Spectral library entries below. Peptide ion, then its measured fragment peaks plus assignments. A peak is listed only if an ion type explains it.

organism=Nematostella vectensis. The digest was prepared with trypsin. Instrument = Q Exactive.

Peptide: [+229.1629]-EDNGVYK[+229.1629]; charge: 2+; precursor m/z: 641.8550
136.075/35 Y immonium
230.169/1000 intact tag
271.138/21 int(NGV)
287.097/20 int(DNG)
331.216/171 a1
359.211/282 b1
376.274/413 y1
474.237/696 b2
539.336/501 y2
560.285/40 a3
571.254/18 b3-17
588.280/159 b3
617.307/31 a4
638.405/81 y3
645.300/282 b4
695.424/224 y4
716.374/280 a5
727.339/18 b5-17
744.368/450 b5
792.442/67 y5-17
809.467/448 y5
879.436/56 a6
890.407/18 b6-17
907.429/217 b6
924.494/226 y6
Confidence: 99%

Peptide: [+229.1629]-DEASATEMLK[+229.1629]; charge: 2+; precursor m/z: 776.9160
102.055/31 E immonium
104.053/40 M immonium
212.102/96 int(ASA-18)
230.112/174 int(ASA)
230.169/1000 intact tag
345.195/432 b1
376.273/661 y1
446.242/189 a2
474.237/478 b2
489.357/277 y2
517.279/91 a3
545.274/293 b3
604.310/64 a4
614.294/50 b4-18
620.396/327 y3
632.305/289 b4
675.347/66 a5
685.331/55 b5-18
703.342/241 b5
749.439/154 y4
786.379/48 b6-18
804.389/187 b6
850.486/233 y5
905.436/75 a7
915.420/93 b7-18
921.523/170 y6
933.431/496 b7
1008.553/235 y7
1036.476/39 a8
1064.470/398 b8
1079.590/215 y8
1149.561/35 a9
1177.554/255 b9
1190.622/42 y9-18
1208.633/168 y9
Confidence: 99%

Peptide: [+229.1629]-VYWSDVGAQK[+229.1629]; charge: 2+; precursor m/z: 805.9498
136.075/27 Y immonium
159.091/23 W immonium
230.169/1000 intact tag
301.242/402 a1
322.154/23 int(YW-28)
329.237/625 b1
350.148/29 int(YW)
376.274/275 y1
464.305/78 a2
486.323/16 y2-18
487.306/26 y2-17
492.300/394 b2
504.332/161 y2
552.206/13 int(YWSD)
575.369/91 y3
632.390/330 y4
650.383/81 a3
678.378/138 b3
731.458/355 y5
737.415/18 a4
765.410/71 b4
846.484/117 y6
862.426/14 b5-18
880.436/459 b5
915.504/15 y7-18
933.516/250 y7
951.510/23 a6
979.504/100 b6
1036.526/99 b7
1079.567/18 a8
1107.563/81 b8
1119.595/188 y8
1235.622/60 b9
1282.658/280 y9
Confidence: 99%

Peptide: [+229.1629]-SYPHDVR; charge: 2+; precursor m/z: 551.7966
110.071/46 H immonium
112.087/19 R-17 immonium
158.092/46 y1-17
175.119/262 y1
230.170/175 intact tag
235.118/44 int(PH)
253.092/29 int(HD)
256.176/10 y2-18
257.160/63 y2-17
274.186/1000 y2
289.206/36 a1
317.201/129 b1
350.145/47 int(PHD)
357.691/43 b4^2
389.214/16 y3
449.212/10 int(PHDV)
452.270/81 a2
462.254/24 b2-18
464.740/13 b6^2
480.265/259 b2
513.208/17 int(YPHD)
543.280/13 parent-17^2
577.317/20 b3
606.297/19 y5-17
623.324/42 y5
686.381/26 a4
714.375/47 b4
786.386/21 y6
829.402/456 b5
Confidence: 99%

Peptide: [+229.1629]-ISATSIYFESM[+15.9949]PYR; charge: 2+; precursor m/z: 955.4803
112.087/46 R-17 immonium
120.081/97 F immonium
136.075/141 Y immonium
175.118/269 y1
230.169/1000 intact tag
315.258/321 a1
321.155/74 y2-17
343.253/348 b1
418.207/240 y3-17
430.285/179 b2
435.233/121 y3
473.326/71 a3
501.322/150 b3
602.369/109 b4
605.302/207 y5-64
671.390/67 b5-18
689.401/190 b5
774.489/57 a6
784.473/76 b6-18
802.484/218 b6
881.412/68 y7-64
965.547/212 b7
1044.475/120 y8-64
1084.620/50 a8
1112.615/124 b8
1157.559/50 y9-64
1241.655/129 b9
1244.591/80 y10-64
1300.696/36 a10
1328.688/62 b10
1345.636/125 y11-64
1411.720/39 b11-64
1416.676/91 y12-64
1503.705/458 y13-64
Confidence: 99%

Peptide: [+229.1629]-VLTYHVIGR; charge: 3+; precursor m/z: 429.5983
110.071/1000 H immonium
112.087/25 R-17 immonium
136.075/381 Y immonium
158.092/57 y1-17
175.118/151 y1
185.164/48 int(VI-28)
209.139/61 int(HV-28)
213.159/17 int(VI)
215.113/69 y2-17
230.169/86 intact tag
232.140/54 y2
237.134/47 int(HV)
301.128/16 int(YH)
301.243/35 a1
329.237/110 b1
345.223/234 y3
414.326/13 a2
427.264/11 y4-17
442.321/139 b2
444.291/322 y4
515.374/21 a3
525.358/92 b3-18
543.368/263 b3
581.350/203 y5
678.436/57 a4
688.420/70 b4-18
706.431/145 b4
744.411/11 y6
815.493/12 a5
843.490/39 b5
845.460/14 y7
958.546/14 y8
Confidence: 99%